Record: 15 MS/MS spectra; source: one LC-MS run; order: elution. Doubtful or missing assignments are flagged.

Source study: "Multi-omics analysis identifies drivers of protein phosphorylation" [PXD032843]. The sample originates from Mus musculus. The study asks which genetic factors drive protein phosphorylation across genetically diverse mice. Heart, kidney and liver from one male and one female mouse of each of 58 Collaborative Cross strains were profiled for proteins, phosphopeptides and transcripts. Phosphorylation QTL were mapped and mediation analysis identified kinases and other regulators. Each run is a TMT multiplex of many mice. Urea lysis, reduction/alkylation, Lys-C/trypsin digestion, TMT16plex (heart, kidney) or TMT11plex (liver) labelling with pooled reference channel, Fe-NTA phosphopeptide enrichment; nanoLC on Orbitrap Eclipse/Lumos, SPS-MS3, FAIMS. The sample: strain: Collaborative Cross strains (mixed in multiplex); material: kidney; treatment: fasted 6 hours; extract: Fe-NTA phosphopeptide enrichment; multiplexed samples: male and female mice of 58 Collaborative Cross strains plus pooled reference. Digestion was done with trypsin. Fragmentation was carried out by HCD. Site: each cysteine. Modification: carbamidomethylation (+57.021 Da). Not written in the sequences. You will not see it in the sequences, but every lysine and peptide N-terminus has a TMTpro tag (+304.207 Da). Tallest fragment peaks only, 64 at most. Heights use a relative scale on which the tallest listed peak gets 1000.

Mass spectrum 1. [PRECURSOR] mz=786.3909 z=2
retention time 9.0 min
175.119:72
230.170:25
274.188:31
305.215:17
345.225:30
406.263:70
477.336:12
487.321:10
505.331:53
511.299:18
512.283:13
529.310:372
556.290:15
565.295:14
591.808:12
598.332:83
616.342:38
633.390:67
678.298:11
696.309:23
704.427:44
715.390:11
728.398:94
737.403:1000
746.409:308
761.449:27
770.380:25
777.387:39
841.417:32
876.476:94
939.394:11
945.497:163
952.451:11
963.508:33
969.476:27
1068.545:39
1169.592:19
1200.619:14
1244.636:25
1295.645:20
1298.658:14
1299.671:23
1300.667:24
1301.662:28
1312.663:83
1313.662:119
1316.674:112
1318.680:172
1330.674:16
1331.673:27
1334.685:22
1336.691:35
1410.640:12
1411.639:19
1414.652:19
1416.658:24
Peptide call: TVQAGDS(ph)PSAVR (confidence 98%)
Modifications: phosphorylation on S7
Protein: Cadherin-related family member 5 (Cdhr5, Q8VHF2)
Ions assigned:
175.119 y1+
274.188 y2+
305.215 tag ion
345.225 y3+
406.263 b1+
477.336 a2+
487.321 b2-H2O+
505.331 b2+
511.299 y5-H2O+
512.283 y5-NH3+
529.310 y5+
598.332 y6-H3PO4+
633.390 b3+
678.298 y6-H2O+
696.309 y6+
704.427 b4+
737.403 precursor-H3PO4++
761.449 b5+
770.380 y8-H3PO4+
777.387 precursor-H2O++
841.417 y9-H3PO4+
876.476 b6+
939.394 y9+
945.497 b7-H3PO4+
969.476 y10-H3PO4+
1068.545 y11-H3PO4+
1200.619 b10-H3PO4+

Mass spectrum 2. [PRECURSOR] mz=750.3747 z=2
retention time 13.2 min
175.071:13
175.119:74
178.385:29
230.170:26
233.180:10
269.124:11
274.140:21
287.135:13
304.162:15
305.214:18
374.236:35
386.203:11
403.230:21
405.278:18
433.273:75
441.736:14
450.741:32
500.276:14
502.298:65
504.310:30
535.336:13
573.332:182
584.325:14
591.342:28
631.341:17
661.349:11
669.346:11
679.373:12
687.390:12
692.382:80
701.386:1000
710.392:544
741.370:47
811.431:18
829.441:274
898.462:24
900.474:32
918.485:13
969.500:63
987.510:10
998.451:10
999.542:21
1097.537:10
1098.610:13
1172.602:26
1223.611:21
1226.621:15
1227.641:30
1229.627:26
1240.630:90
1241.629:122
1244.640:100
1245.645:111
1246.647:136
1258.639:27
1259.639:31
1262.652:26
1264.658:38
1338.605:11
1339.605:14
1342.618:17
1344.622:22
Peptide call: QAS(ph)PTEVVER (confidence 99%)
Modifications: phosphorylation on S3
Protein: Pumilio homolog 2 (Pum2, Q80U58)
Ions assigned:
175.119 y1+
287.135 y2-NH3+
304.162 y2+
305.214 tag ion
386.203 y3-NH3+
403.230 y3+
405.278 a1+
433.273 b1+
502.298 y4+
504.310 b2+
573.332 b3-H3PO4+
631.341 y5+
701.386 precursor-H3PO4++
741.370 precursor-H2O++
811.431 y7-H2O+
829.441 y7+
898.462 y8-H3PO4+
900.474 b6-H3PO4+
969.500 y9-H3PO4+
998.451 b6+
999.542 b7-H3PO4+
1098.610 b8-H3PO4+

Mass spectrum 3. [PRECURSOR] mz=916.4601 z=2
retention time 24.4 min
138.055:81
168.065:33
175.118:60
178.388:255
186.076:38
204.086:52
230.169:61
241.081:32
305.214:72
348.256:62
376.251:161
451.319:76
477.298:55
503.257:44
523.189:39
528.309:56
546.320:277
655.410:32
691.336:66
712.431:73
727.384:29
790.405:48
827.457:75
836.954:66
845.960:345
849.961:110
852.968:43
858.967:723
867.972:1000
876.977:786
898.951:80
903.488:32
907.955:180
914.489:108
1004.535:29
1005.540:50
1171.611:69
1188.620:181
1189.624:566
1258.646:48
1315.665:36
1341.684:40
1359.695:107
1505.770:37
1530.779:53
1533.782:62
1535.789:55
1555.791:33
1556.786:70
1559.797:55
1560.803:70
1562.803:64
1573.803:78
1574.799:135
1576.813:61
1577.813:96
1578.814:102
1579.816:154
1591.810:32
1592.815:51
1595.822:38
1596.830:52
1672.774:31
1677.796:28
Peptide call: ATS(ph)PSTLVSTGPSSR (confidence 99%)
Modifications: phosphorylation on S3
Protein: Microtubule-associated protein 4 (Map4, P27546)
Ions assigned:
175.118 y1+
305.214 tag ion
348.256 a1+
376.251 b1+
477.298 b2+
503.257 y5+
546.320 b3-H3PO4+
691.336 y7+
790.405 y8+
903.488 y9+
1004.535 y10+
1188.620 y12+

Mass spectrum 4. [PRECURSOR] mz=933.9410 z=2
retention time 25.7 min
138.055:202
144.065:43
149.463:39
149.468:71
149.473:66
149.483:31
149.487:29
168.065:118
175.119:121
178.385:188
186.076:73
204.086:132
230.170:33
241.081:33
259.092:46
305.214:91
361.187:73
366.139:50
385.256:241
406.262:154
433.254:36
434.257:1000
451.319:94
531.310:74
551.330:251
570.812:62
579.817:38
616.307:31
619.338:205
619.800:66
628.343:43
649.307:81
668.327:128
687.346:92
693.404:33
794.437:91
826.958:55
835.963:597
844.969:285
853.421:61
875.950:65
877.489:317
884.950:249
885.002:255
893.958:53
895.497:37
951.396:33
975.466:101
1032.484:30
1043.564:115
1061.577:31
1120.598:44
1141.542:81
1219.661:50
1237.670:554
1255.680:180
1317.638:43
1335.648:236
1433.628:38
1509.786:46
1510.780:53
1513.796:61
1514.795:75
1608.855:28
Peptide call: EPPPS(ph)PSAAPS(ph)PLR (confidence 99%)
Modifications: phosphorylation on S5 and phosphorylation on S11
Protein: T-box transcription factor TBX2 (Tbx2, Q60707)
Ions assigned:
175.119 y1+
305.214 tag ion
385.256 y3+
406.262 a1+
434.257 b1+
531.310 b2+
551.330 y5-H3PO4+
619.800 y12-H3PO4++
649.307 y5+
668.327 y13-H3PO4++
693.404 y7-H3PO4+
794.437 b5-H3PO4+
877.489 y9-H3PO4+
884.950 precursor-H3PO4++
975.466 y9+
1120.598 b9-H3PO4+
1141.542 y11-H3PO4+
1335.648 y13-H3PO4+
1433.628 y13+

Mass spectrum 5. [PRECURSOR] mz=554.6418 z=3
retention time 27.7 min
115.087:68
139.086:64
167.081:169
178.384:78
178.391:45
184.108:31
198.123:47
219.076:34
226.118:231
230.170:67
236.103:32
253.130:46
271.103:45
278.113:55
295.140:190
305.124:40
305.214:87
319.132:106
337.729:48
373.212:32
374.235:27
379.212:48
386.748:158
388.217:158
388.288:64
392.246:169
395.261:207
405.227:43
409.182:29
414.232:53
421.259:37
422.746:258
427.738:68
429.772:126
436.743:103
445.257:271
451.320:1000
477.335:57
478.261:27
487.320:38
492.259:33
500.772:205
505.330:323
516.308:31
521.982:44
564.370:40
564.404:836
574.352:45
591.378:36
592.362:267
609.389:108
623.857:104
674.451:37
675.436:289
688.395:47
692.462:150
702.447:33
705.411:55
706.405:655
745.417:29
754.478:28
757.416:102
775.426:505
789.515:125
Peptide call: SLSNS(ph)PQLK (confidence 99%)
Modifications: phosphorylation on S5
Protein: FYVE, RhoGEF and PH domain-containing protein 5 (Fgd5, Q80UZ0)
Ions assigned:
198.123 PQ-CO internal
226.118 PQ internal
305.214 tag ion
386.748 y4-NH3++
392.246 b1+
395.261 y4++
429.772 y5-H3PO4++
451.320 y1+
477.335 a2+
487.320 b2-H2O+
505.330 b2+
521.982 precursor-H3PO4+++
564.370 a3+
564.404 y2+
574.352 b3-H2O+
592.362 b3+
674.451 y3-H2O+
675.436 y3-NH3+
688.395 b4-H2O+
692.462 y3+
706.405 b4+
775.426 b5-H3PO4+
789.515 y4+

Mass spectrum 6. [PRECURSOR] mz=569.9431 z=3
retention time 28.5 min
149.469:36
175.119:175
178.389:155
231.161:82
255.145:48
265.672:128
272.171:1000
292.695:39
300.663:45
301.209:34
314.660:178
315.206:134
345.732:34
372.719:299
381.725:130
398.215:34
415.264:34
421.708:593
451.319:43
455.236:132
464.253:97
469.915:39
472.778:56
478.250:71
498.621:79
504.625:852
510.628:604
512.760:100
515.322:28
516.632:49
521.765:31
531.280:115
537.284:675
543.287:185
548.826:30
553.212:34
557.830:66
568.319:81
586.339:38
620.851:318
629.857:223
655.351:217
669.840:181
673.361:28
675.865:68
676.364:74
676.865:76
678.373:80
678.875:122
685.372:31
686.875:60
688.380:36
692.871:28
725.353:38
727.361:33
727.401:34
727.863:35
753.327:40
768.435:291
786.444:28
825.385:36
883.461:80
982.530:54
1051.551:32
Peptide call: RS(ph)VDISLGGS(ph)PR (confidence 99%)
Modifications: phosphorylation on S2 and phosphorylation on S10
Protein: Pleckstrin homology domain-containing family A member 7 (Plekha7, Q3UIL6)
Ions assigned:
175.119 y1+
231.161 b1++
255.145 y2-NH3+
265.672 b2-H3PO4++
272.171 y2+
314.660 b2++
315.206 b3-H3PO4++
372.719 b4-H3PO4++
398.215 y4-H3PO4+
421.708 b4++
455.236 y5-H3PO4+
472.778 b6-H3PO4++
478.250 b5++
512.760 b6-H2O++
521.765 b6++
537.284 precursor-H3PO4+++
553.212 y5+
557.830 b8-H3PO4++
568.319 y6-H3PO4+
586.339 b9-H3PO4++
655.351 y7-H3PO4+
669.840 b10-H3PO4++
753.327 y7+
768.435 y8-H3PO4+
825.385 b4-NH3+
883.461 y9-H3PO4+
982.530 y10-H3PO4+

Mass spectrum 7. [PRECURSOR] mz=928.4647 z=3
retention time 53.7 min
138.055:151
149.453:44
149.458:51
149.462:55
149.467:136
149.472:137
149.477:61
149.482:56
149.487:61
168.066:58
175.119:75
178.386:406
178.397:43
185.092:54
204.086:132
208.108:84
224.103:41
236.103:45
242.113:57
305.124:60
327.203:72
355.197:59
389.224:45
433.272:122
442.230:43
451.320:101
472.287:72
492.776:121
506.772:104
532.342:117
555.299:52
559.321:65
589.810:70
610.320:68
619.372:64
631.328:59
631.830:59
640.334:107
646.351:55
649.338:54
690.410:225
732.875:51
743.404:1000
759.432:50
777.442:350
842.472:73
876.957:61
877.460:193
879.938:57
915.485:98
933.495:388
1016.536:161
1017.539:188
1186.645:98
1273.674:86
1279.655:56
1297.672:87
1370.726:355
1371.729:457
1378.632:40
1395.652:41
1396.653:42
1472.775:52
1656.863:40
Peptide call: QVSASSS(ph)PPSTPSGLSSVPSSPLSR (confidence 65%); or QVSASS(ph)SPPSTPSGLSSVPSSPLSR (confidence 25%)
Localization is not certain.
Protein: Ataxin-7 (Atxn7, Q8R4I1)
Ions assigned (top candidate):
175.119 y1+
185.092 PS internal
224.103 PSG-H2O internal
242.113 PSG internal
355.197 PSGL internal
433.272 b1+
442.230 PSGLS internal
472.287 y4+
532.342 b2+
559.321 y5+
619.372 b3+
646.351 y6+
690.410 b4+
743.404 y7+
759.432 b5-H2O+
777.442 b5+
842.472 y8+
876.957 y18++
933.495 b7-H3PO4+
1016.536 y10+
1017.539 y10+ iso1
1186.645 y12+
1273.674 y13+
1370.726 y14+
1371.729 y14+ iso1
1395.652 b11-H2O+
1396.653 b11-H2O+ iso1

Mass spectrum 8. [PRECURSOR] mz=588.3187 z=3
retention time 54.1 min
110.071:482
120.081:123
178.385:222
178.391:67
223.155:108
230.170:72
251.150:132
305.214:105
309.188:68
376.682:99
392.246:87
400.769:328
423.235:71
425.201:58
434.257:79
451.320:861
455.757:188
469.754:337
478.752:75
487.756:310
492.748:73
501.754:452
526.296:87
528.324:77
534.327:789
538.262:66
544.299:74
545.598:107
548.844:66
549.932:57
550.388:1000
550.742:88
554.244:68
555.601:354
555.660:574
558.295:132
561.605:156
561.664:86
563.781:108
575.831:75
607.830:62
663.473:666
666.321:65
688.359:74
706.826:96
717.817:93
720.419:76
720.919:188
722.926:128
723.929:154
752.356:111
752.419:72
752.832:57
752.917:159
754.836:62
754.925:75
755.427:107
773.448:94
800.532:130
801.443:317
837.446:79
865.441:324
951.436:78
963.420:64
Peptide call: SS(ph)M(ox)SGLHLVK (confidence 60%); or SSM(ox)S(ph)GLHLVK (confidence 30%); or S(ph)SM(ox)SGLHLVK (confidence 5%)
Localization is not certain.
Protein: Acetyl-CoA carboxylase 1 (Acaca, Q5SWU9)
Ions assigned (top candidate):
110.071 H immonium
223.155 LH-CO internal
251.150 LH internal
305.214 tag ion
392.246 b1+
400.769 y4++
451.320 y1+
501.754 b7-H3PO4++
550.388 y2+
550.742 b7++
555.660 precursor-H3PO4+++
558.295 b8-H3PO4++
607.830 b9-H3PO4++
663.473 y3+
752.356 b5-H3PO4+
800.532 y4+
865.441 b6-H3PO4+
963.420 b6+

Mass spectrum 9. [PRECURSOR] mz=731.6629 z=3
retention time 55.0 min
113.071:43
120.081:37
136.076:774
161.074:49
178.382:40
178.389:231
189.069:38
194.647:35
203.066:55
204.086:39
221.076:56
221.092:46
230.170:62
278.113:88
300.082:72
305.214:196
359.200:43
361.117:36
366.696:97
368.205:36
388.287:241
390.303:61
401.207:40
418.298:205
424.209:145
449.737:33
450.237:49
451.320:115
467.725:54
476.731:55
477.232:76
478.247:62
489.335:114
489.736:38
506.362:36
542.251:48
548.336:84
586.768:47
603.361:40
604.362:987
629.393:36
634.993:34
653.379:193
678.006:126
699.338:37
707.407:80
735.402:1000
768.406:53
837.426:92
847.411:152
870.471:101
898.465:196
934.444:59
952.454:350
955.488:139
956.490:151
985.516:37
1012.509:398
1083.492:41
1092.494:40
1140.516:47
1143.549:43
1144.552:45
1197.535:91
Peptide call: LADMYGGMDS(ph)DKDS (confidence 99%)
Modifications: phosphorylation on S10
Protein: Cadherin-6 (Cdh6, P97326)
Ions assigned:
136.076 Y immonium
161.074 GM-CO internal
189.069 GM internal
203.066 y2-H2O+
221.076 y2+
221.092 YG internal
278.113 YGG internal
305.214 tag ion
361.117 GGMD internal
390.303 a1+
418.298 b1+
476.731 y6-H3PO4++
489.335 b2+
542.251 y7-H3PO4++
548.336 DK internal
604.362 b3+
653.379 y3+
707.407 a4+
735.402 b4+
768.406 y4+
837.426 y5-H3PO4+
870.471 a5+
898.465 b5+
952.454 y6-H3PO4+
955.488 b6+
956.490 b6+ iso1
1012.509 b7+
1083.492 y7-H3PO4+
1140.516 y8-H3PO4+
1143.549 b8+
1144.552 b8+ iso1
1197.535 y9-H3PO4+

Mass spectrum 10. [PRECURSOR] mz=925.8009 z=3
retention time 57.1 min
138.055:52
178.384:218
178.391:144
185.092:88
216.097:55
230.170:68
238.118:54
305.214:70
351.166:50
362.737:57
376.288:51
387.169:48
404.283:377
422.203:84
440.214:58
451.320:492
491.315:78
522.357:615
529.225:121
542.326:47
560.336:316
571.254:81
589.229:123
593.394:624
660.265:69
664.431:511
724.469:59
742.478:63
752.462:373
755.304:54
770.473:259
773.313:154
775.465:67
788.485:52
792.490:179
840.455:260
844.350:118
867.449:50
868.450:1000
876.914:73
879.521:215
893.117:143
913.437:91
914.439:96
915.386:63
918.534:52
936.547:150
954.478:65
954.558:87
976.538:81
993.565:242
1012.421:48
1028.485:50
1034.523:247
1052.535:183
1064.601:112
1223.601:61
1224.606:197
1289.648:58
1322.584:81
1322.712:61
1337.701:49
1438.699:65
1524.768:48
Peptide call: VSS(ph)PLPSPSAMSDAANSQAAAK (confidence 98%)
Modifications: phosphorylation on S3
Protein: Transcriptional repressor p66-beta (Gatad2b, Q8VHR5)
Ions assigned:
185.092 PS internal
216.097 SQ internal
305.214 tag ion
376.288 a1+
387.169 PSAM internal
404.283 b1+
440.214 PSPSA internal
451.320 y1+
491.315 b2+
522.357 y2+
560.336 b3-H3PO4+
571.254 PSPSAM internal
589.229 PSAMSD internal
593.394 y3+
664.431 y4+
770.473 b5-H3PO4+
775.465 y5-NH3+
792.490 y5+
840.455 a5+
868.450 b5+
879.521 y6+
954.478 y17++
954.558 b7-H3PO4+
976.538 y7-NH3+
993.565 y7+
1034.523 b7-H2O+
1052.535 b7+
1064.601 y8+
1289.648 b10-H2O+
1337.701 y11+
1438.699 b11+

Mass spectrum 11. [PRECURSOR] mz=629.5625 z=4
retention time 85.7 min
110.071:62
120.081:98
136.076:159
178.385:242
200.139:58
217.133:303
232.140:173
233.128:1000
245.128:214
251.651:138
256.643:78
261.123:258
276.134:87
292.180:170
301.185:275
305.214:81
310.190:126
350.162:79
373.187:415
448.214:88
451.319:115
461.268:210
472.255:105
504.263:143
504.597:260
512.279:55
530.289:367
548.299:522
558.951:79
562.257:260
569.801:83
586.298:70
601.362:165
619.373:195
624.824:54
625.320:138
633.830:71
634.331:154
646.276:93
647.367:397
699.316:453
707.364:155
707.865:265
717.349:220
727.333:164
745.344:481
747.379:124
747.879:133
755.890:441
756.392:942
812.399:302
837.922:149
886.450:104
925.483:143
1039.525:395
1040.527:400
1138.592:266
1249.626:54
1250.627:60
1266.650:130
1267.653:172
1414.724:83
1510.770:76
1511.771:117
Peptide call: SS(ph)SVPYPFQVNLLHNSEGR (confidence 55%); or S(ph)SSVPYPFQVNLLHNSEGR (confidence 40%)
Localization is not certain.
Protein: Rho guanine nucleotide exchange factor 16 (Arhgef16, Q3U5C8)
Ions assigned (top candidate):
110.071 H immonium
120.081 F immonium
136.076 Y immonium
217.133 PF-CO internal
232.140 y2+
233.128 PY-CO internal
245.128 PF internal
261.123 PY internal
276.134 FQ internal
305.214 tag ion
350.162 y6++
373.187 PFQ internal
448.214 y4+
461.268 b2-H3PO4+
472.255 PFQV internal
504.263 y13+++
504.597 y13+++ iso1
548.299 b3-H3PO4+
562.257 y5+
569.801 y10++
586.298 PFQVN internal
624.824 y11-H2O++
633.830 y11++
646.276 b3+
647.367 b4-H3PO4+
699.316 y6+
707.364 y12++
707.865 y12++ iso1
717.349 a4+
727.333 b4-H2O+
745.344 b4+
747.379 y13-NH3++
747.879 y13-NH3++ iso1
755.890 y13++
812.399 y7+
925.483 y8+
1039.525 y9+
1040.527 y9+ iso1
1138.592 y10+
1266.650 y11+
1267.653 y11+ iso1
1510.770 y13+
1511.771 y13+ iso1

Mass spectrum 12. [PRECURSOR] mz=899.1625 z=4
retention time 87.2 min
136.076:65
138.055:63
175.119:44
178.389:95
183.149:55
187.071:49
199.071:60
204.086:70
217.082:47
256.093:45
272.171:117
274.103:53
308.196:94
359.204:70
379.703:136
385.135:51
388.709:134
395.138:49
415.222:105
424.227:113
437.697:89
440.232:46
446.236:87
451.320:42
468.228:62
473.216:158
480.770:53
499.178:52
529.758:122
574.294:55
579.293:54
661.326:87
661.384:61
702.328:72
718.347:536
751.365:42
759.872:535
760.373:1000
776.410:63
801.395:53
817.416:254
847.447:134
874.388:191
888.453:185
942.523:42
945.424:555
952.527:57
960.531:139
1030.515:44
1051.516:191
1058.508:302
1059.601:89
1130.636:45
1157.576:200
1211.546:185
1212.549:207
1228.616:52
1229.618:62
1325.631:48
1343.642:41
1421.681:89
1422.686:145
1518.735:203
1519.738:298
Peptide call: SSS(ph)LDALVADSEGEGGSEPPICYAVGSQSSPR (confidence 35%); or SS(ph)SLDALVADSEGEGGSEPPICYAVGSQSSPR (confidence 35%); or S(ph)SSLDALVADSEGEGGSEPPICYAVGSQSSPR (confidence 25%)
Localization is not certain.
Protein: Rho guanine nucleotide exchange factor 28 (Arhgef28, P97433)
Ions assigned (top candidate):
136.076 Y immonium
175.119 y1+
187.071 DA internal
199.071 SE-H2O internal
217.082 SE internal
256.093 ADS-H2O internal
272.171 y2+
274.103 ADS internal
308.196 PPI internal
359.204 y3+
395.138 CYA internal
446.236 y4+
468.228 PPIC internal
574.294 y5+
661.326 y6+
661.384 b4-H3PO4+
702.328 PPICYA internal
718.347 y7+
751.365 y14-NH3++
759.872 y14++
776.410 b5-H3PO4+
817.416 y8+
847.447 b6-H3PO4+
874.388 b5+
888.453 y9+
945.424 b6+
960.531 b7-H3PO4+
1030.515 a7+
1051.516 y10+
1058.508 b7+
1059.601 b8-H3PO4+
1130.636 b9-H3PO4+
1157.576 b8+
1211.546 y11+
1212.549 y11+ iso1
1228.616 b9+
1229.618 b9+ iso1
1325.631 b10-H2O+
1343.642 b10+
1421.681 y13+
1422.686 y13+ iso1
1518.735 y14+
1519.738 y14+ iso1

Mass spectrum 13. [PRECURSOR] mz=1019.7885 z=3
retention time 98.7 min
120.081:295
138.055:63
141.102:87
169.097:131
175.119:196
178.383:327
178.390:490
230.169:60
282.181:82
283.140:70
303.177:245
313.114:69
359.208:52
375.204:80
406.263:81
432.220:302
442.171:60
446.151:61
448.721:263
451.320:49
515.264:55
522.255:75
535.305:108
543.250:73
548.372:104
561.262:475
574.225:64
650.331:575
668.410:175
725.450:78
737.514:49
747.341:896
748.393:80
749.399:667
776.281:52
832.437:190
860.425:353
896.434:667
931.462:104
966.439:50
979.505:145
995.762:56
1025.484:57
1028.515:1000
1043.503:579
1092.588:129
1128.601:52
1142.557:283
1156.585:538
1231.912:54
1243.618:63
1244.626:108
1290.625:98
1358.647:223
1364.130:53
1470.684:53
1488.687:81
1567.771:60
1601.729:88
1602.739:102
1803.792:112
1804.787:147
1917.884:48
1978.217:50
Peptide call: TEDVM(ox)FISDNES(ph)FNPALWEEQR (confidence 98%)
Modifications: oxidation on M5 and phosphorylation on S12
Protein: Erbin (Erbin, Q80TH2)
Ions assigned:
120.081 F immonium
141.102 PA-CO internal
169.097 PA internal
175.119 y1+
282.181 PAL internal
283.140 NPA internal
303.177 y2+
406.263 b1+
432.220 y3+
446.151 SDNE internal
535.305 b2+
543.250 y4-H2O+
561.262 y4+
650.331 b3+
747.341 y5+
749.399 b4+
832.437 b5-CH4SO+
860.425 y6+
896.434 b5+
931.462 y7+
979.505 b6-CH4SO+
1025.484 b6-H2O+
1028.515 y8+
1043.503 b6+
1092.588 b7-CH4SO+
1128.601 a7+
1142.557 y9+
1156.585 b7+
1243.618 b8+
1358.647 b9+
1601.729 b11+
1602.739 b11+ iso1
1803.792 y15-H3PO4+
1804.787 y15-H3PO4+ iso1

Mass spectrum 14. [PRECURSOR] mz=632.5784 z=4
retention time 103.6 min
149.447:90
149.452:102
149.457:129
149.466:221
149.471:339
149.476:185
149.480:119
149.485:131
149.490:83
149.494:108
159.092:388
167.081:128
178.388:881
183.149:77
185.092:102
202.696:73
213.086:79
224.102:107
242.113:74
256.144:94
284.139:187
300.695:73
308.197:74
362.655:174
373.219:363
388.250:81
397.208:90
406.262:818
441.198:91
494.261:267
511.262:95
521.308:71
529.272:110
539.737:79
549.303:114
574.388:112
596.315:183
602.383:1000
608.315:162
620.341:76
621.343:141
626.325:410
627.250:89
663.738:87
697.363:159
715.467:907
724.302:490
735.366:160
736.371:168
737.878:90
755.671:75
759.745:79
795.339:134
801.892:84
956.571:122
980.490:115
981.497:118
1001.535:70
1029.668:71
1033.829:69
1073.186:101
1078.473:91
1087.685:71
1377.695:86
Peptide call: TPVLPSGPPIADPWAPSS(ph)PTR (confidence 75%); or TPVLPSGPPIADPWAPS(ph)SPTR (confidence 15%)
Localization is not certain.
Protein: Epsin-3 (Epn3, Q91W69)
Ions assigned (top candidate):
159.092 W immonium
167.081 PS-H2O internal
185.092 PS internal
213.086 DP internal
224.102 PSG-H2O internal
242.113 PSG internal
256.144 PW-CO internal
284.139 PW internal
308.197 PPI internal
362.655 y6++
373.219 y3+
397.208 PIAD internal
406.262 b1+
494.261 PPIAD internal
529.272 y5-H3PO4+
539.737 y9++
549.303 PSGPPI internal
574.388 a3+
602.383 b3+
626.325 y6-H3PO4+
627.250 y5+
697.363 y7-H3PO4+
715.467 b4+
724.302 y6+
795.339 y7+
956.571 b7+
980.490 y9-H3PO4+
981.497 y9-H3PO4+ iso1
1078.473 y9+

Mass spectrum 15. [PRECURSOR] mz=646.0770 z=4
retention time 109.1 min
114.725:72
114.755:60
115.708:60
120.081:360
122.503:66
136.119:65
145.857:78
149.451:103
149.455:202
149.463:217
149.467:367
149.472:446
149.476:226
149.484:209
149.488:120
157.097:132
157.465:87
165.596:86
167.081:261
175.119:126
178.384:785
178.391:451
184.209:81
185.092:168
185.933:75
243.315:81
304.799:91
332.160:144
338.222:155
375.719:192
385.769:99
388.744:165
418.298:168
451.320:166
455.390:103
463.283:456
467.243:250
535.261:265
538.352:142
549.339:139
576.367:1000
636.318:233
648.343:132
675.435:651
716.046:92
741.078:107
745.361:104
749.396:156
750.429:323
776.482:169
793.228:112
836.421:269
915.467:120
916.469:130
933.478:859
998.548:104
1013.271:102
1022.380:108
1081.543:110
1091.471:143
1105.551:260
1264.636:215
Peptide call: SALVTS(ph)SSSLPSFPSTLSWSR (confidence 30%); or SALVTSS(ph)SSLPSFPSTLSWSR (confidence 25%); or SALVTSSSS(ph)LPSFPSTLSWSR (confidence 20%); or SALVTSSS(ph)SLPSFPSTLSWSR (confidence 20%)
Localization is not certain.
Protein: ARF GTPase-activating protein GIT2 (Git2, Q9JLQ2)
Ions assigned (top candidate):
120.081 F immonium
175.119 y1+
332.160 PSF internal
463.283 b2+
467.243 y8++
535.261 y4+
576.367 b3+
648.343 y5+
675.435 b4+
749.396 y6+
776.482 b5+
836.421 y7+
915.467 y8-H2O+
916.469 y8-H2O+ iso1
933.478 y8+
1264.636 y11+